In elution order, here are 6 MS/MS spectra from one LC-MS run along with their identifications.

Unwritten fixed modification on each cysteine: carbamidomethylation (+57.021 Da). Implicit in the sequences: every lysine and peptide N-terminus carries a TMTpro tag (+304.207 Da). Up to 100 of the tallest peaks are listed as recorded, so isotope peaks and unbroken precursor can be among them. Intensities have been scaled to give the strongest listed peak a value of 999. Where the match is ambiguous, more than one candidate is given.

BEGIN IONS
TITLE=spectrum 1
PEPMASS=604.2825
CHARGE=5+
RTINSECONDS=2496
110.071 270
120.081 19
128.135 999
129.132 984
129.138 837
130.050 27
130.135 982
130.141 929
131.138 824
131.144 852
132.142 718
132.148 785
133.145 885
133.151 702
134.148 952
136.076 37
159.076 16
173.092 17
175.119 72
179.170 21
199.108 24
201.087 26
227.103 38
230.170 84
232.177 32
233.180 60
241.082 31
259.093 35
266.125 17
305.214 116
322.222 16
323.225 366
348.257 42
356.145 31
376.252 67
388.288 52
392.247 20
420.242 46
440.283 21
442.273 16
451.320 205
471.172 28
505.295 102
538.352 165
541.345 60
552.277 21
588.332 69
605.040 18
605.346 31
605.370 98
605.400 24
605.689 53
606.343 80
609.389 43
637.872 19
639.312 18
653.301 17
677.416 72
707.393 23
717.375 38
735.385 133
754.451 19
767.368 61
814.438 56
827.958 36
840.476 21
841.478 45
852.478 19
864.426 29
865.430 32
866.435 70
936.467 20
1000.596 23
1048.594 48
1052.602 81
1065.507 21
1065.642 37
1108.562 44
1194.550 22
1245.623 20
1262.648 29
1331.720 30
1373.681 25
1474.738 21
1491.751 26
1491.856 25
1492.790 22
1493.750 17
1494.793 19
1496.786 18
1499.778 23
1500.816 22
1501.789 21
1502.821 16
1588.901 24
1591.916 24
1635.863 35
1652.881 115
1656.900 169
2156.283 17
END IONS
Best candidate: AETEEAEEPEEDGEDNVSGSASK
ID confidence: 90%
Other contenders: none
Molecular formula: C110[13C]14H195N27[15N]4O55
Monoisotopic mass: 3016.3766 Da
Protein: Microtubule-associated protein 1B (Map1b, P15205)
Observed mass: 3016.376 Da
Matched peaks: 128.135 -> reporter ion, 129.132 -> reporter ion, 129.138 -> reporter ion, 130.135 -> reporter ion, 130.141 -> reporter ion, 131.138 -> reporter ion, 131.144 -> reporter ion, 132.142 -> reporter ion, 132.148 -> reporter ion, 133.145 -> reporter ion, 133.151 -> reporter ion, 134.148 -> reporter ion, 305.214 -> intact tag, 348.257 -> a(1), 356.145 -> EEP internal, 376.252 -> b(1), 451.320 -> y(1), 471.172 -> PEED internal, 505.295 -> b(2), 538.352 -> y(2), 588.332 -> b(3)-H2O, 606.343 -> b(3), 609.389 -> y(3), 707.393 -> a(4), 717.375 -> b(4)-H2O, 735.385 -> b(4), 840.476 -> y(6), 864.426 -> b(5), 865.430 -> b(5) isotope

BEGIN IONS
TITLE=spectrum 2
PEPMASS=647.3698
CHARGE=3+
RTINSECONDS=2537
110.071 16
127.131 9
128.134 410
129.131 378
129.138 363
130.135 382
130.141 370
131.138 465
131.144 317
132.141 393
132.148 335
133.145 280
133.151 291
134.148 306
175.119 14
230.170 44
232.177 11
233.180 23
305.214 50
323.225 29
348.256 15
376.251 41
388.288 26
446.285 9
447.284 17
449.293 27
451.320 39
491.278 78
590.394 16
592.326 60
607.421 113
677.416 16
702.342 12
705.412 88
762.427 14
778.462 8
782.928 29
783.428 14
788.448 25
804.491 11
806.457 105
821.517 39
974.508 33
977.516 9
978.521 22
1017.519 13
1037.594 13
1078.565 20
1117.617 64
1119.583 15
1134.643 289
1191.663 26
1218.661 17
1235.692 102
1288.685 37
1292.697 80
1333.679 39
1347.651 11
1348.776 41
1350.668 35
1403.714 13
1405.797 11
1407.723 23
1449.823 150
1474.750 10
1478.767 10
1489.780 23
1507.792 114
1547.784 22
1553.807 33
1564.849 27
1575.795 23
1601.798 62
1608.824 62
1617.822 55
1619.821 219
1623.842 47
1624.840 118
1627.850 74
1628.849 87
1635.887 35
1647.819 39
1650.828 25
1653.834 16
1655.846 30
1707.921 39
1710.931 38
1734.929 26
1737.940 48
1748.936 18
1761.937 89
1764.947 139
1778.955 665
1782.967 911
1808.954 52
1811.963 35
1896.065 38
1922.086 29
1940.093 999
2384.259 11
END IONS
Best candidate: ADTLTPSEVDRK
ID confidence: 99%
Other contenders: none
Molecular formula: C71[13C]14H144N18[15N]4O28
Monoisotopic mass: 1939.0872 Da
Observed mass: 1939.088 Da
Matched peaks: 127.131 -> reporter ion, 128.134 -> reporter ion, 129.131 -> reporter ion, 129.138 -> reporter ion, 130.135 -> reporter ion, 130.141 -> reporter ion, 131.138 -> reporter ion, 131.144 -> reporter ion, 132.141 -> reporter ion, 132.148 -> reporter ion, 133.145 -> reporter ion, 133.151 -> reporter ion, 134.148 -> reporter ion, 305.214 -> intact tag, 348.256 -> a(1), 376.251 -> b(1), 451.320 -> y(1), 491.278 -> b(2), 590.394 -> y(2)-NH3, 592.326 -> b(3), 607.421 -> y(2), 677.416 -> a(4), 705.412 -> b(4), 778.462 -> a(5), 782.928 -> y(11)^2, 783.428 -> y(11)^2 isotope, 788.448 -> b(5)-H2O, 804.491 -> y(4)-NH3, 806.457 -> b(5), 821.517 -> y(4), 1037.594 -> y(6), 1117.617 -> y(7)-NH3, 1119.583 -> b(8), 1134.643 -> y(7), 1218.661 -> b(9), 1235.692 -> y(8), 1333.679 -> b(10), 1348.776 -> y(9), 1449.823 -> y(10), 1489.780 -> b(11), 1564.849 -> y(11), 1940.093 -> precursor

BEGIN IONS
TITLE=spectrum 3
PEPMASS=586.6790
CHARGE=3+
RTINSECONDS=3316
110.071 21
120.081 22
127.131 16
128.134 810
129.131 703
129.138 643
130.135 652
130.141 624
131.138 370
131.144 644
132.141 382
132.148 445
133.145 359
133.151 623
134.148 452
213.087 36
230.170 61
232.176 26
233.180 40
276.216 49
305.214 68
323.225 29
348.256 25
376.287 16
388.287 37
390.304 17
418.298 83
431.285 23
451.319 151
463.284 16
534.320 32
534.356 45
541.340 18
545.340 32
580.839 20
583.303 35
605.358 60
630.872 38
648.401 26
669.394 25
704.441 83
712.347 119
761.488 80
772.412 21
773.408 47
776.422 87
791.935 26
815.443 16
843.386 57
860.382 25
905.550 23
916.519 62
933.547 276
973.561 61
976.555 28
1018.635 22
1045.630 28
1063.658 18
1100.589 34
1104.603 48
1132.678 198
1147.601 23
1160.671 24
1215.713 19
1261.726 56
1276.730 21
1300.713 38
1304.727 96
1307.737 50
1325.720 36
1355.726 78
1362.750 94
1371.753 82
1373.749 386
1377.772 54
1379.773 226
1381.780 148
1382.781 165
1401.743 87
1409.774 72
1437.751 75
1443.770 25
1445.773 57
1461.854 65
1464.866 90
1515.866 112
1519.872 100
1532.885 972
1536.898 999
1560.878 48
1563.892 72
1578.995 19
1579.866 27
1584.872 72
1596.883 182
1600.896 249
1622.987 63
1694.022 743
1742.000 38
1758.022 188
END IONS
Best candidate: LFRPDLNM[+15.9949]K
ID confidence: 90%
Other contenders: none
Molecular formula: C67[13C]14H134N16[15N]4O20S
Monoisotopic mass: 1757.0155 Da
Observed mass: 1757.015 Da
Matched peaks: 120.081 -> imm(F), 127.131 -> reporter ion, 128.134 -> reporter ion, 129.131 -> reporter ion, 129.138 -> reporter ion, 130.135 -> reporter ion, 130.141 -> reporter ion, 131.138 -> reporter ion, 131.144 -> reporter ion, 132.141 -> reporter ion, 132.148 -> reporter ion, 133.145 -> reporter ion, 133.151 -> reporter ion, 134.148 -> reporter ion, 305.214 -> intact tag, 390.304 -> a(1), 418.298 -> b(1), 451.319 -> y(1), 534.356 -> y(2)-CH4SO, 580.839 -> b(7)^2, 648.401 -> y(3)-CH4SO, 704.441 -> b(3)-NH3, 761.488 -> y(4)-CH4SO, 905.550 -> a(5), 916.519 -> b(5)-NH3, 933.547 -> b(5), 973.561 -> y(6)-CH4SO, 1132.678 -> a(7), 1160.671 -> b(7), 1276.730 -> y(8)-CH4SO, 1758.022 -> precursor

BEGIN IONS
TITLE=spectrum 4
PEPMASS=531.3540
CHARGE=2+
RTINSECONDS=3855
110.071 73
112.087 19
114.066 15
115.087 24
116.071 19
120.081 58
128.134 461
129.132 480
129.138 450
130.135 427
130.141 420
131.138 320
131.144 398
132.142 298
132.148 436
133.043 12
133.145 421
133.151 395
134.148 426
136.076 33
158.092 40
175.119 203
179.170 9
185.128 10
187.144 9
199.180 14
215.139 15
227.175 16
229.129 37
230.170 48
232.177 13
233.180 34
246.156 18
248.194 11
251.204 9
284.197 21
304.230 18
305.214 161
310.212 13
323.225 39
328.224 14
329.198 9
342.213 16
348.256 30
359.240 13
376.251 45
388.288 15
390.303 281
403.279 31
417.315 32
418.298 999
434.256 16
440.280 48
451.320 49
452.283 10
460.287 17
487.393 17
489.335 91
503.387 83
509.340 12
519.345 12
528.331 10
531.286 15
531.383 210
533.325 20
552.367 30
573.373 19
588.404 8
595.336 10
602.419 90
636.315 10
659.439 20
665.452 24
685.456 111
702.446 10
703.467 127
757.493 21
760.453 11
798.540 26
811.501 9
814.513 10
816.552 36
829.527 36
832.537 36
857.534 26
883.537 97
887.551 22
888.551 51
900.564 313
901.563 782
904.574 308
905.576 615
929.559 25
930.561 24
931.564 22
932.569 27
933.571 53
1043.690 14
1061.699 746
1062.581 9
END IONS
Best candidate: ALLTLAR
ID confidence: 90%
Other contenders: none
Molecular formula: C42[13C]7H89N11[15N]2O12
Monoisotopic mass: 1060.6929 Da
Observed mass: 1060.693 Da
Matched peaks: 112.087 -> imm(R-NH3), 128.134 -> reporter ion, 129.132 -> reporter ion, 129.138 -> reporter ion, 130.135 -> reporter ion, 130.141 -> reporter ion, 131.138 -> reporter ion, 131.144 -> reporter ion, 132.142 -> reporter ion, 132.148 -> reporter ion, 133.145 -> reporter ion, 133.151 -> reporter ion, 134.148 -> reporter ion, 158.092 -> y(1)-NH3, 175.119 -> y(1), 229.129 -> y(2)-NH3, 246.156 -> y(2), 305.214 -> intact tag, 342.213 -> y(3)-NH3, 348.256 -> a(1), 359.240 -> y(3), 376.251 -> b(1), 460.287 -> y(4), 489.335 -> b(2), 573.373 -> y(5), 602.419 -> b(3), 685.456 -> b(4)-H2O, 703.467 -> b(4), 798.540 -> b(5)-H2O, 816.552 -> b(5), 1061.699 -> precursor

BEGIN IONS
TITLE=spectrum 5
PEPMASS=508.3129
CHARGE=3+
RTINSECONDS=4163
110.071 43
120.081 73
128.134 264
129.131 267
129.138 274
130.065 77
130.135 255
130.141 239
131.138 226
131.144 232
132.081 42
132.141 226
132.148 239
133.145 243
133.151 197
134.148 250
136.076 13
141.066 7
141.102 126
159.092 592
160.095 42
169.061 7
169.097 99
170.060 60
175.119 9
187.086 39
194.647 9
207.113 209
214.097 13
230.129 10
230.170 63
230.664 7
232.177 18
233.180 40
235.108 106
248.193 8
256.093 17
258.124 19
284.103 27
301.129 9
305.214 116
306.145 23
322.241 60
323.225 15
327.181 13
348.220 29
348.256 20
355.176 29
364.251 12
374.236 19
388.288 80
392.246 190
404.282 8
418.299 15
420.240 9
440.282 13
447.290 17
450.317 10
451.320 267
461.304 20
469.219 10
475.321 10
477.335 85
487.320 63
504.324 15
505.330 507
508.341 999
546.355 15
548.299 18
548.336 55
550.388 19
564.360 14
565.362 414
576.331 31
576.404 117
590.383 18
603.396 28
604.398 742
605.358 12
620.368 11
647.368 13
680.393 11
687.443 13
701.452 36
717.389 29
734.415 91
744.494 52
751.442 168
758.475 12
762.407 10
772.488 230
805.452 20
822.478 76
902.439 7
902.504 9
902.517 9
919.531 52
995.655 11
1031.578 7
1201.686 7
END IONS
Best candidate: SLVPAWNK
ID confidence: 99%
Other contenders: none
Molecular formula: C59[13C]14H117N13[15N]4O17
Monoisotopic mass: 1521.9164 Da
Protein: Prolyl 3-hydroxylase OGFOD1 (Ogfod1, A0ABK0M6J4)
Observed mass: 1521.917 Da
Matched peaks: 128.134 -> reporter ion, 129.131 -> reporter ion, 129.138 -> reporter ion, 130.135 -> reporter ion, 130.141 -> reporter ion, 131.138 -> reporter ion, 131.144 -> reporter ion, 132.141 -> reporter ion, 132.148 -> reporter ion, 133.145 -> reporter ion, 133.151 -> reporter ion, 134.148 -> reporter ion, 141.102 -> PA-CO internal, 159.092 -> imm(W), 160.095 -> imm(W) isotope, 169.097 -> PA internal, 230.129 -> AW-CO internal, 258.124 -> AW internal, 301.129 -> WN internal, 305.214 -> intact tag, 355.176 -> PAW internal, 364.251 -> a(1), 392.246 -> b(1), 451.320 -> y(1), 469.219 -> PAWN internal, 477.335 -> a(2), 487.320 -> b(2)-H2O, 505.330 -> b(2), 548.336 -> y(2)-NH3, 565.362 -> y(2), 576.404 -> a(3), 604.398 -> b(3), 701.452 -> b(4), 734.415 -> y(3)-NH3, 744.494 -> a(5), 751.442 -> y(3), 772.488 -> b(5), 805.452 -> y(4)-NH3, 822.478 -> y(4), 902.504 -> y(5)-NH3, 919.531 -> y(5)

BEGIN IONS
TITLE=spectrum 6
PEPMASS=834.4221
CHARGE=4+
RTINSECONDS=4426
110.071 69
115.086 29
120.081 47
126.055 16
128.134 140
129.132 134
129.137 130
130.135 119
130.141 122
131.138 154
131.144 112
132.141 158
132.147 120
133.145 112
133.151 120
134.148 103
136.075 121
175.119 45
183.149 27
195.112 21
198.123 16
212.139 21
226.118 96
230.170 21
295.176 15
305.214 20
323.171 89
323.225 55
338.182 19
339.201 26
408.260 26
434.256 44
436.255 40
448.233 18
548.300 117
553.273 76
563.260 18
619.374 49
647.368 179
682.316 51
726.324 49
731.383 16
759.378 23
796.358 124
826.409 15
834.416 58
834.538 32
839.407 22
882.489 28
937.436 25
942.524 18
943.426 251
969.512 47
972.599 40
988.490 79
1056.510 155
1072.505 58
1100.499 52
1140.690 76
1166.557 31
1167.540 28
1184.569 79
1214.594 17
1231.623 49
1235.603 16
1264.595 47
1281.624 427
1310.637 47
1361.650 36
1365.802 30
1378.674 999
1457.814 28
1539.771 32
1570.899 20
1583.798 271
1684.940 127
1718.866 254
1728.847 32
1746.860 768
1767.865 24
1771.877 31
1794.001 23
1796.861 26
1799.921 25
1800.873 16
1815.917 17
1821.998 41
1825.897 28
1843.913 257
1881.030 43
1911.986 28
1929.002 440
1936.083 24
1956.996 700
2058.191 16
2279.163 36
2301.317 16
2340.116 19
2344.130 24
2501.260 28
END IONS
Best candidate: ENVPEDSRPPTGYPLPPQIFNESQYR
ID confidence: 99%
Other contenders: none
Molecular formula: C143[13C]7H225N37[15N]2O47
Monoisotopic mass: 3333.6591 Da
Observed mass: 3333.659 Da
Matched peaks: 120.081 -> imm(F), 128.134 -> reporter ion, 129.132 -> reporter ion, 129.137 -> reporter ion, 130.135 -> reporter ion, 130.141 -> reporter ion, 131.138 -> reporter ion, 131.144 -> reporter ion, 132.141 -> reporter ion, 132.147 -> reporter ion, 133.145 -> reporter ion, 133.151 -> reporter ion, 134.148 -> reporter ion, 136.075 -> imm(Y), 175.119 -> y(1), 195.112 -> PP internal, 198.123 -> PQ-CO internal, 226.118 -> PQ internal, 305.214 -> intact tag, 323.171 -> PPQ internal, 338.182 -> y(2), 339.201 -> PQI internal, 434.256 -> b(1), 436.255 -> LPPQ internal, 448.233 -> y(3)-H2O, 548.300 -> b(2), 553.273 -> y(4), 619.374 -> a(3), 647.368 -> b(3), 682.316 -> y(5), 796.358 -> y(6), 834.416 -> precursor^4, 943.426 -> y(7), 988.490 -> b(6), 1056.510 -> y(8), 1166.557 -> y(9)-H2O, 1167.540 -> y(9)-NH3, 1184.569 -> y(9), 1214.594 -> b(8)-NH3, 1231.623 -> b(8), 1264.595 -> y(10)-NH3, 1281.624 -> y(10), 1361.650 -> y(11)-NH3, 1378.674 -> y(11), 1583.798 -> b(12), 1718.866 -> a(13), 1728.847 -> b(13)-H2O, 1746.860 -> b(13), 1815.917 -> a(14), 1825.897 -> b(14)-H2O, 1843.913 -> b(14), 1929.002 -> a(15), 1956.996 -> b(15), 2279.163 -> b(18)

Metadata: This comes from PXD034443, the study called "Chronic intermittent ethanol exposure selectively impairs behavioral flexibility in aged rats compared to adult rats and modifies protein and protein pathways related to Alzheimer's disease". Material from Rattus norvegicus was analysed. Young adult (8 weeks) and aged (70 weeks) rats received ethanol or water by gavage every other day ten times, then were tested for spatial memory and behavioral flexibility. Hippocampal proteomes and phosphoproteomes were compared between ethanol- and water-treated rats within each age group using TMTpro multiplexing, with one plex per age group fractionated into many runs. Experimental condition: material: hippocampus; time: aged (70 weeks old at start); tmt mix: ethanol gavage and water gavage rats; fraction: 20. For digestion, trypsin was used. Spectra were acquired on Q Exactive HF.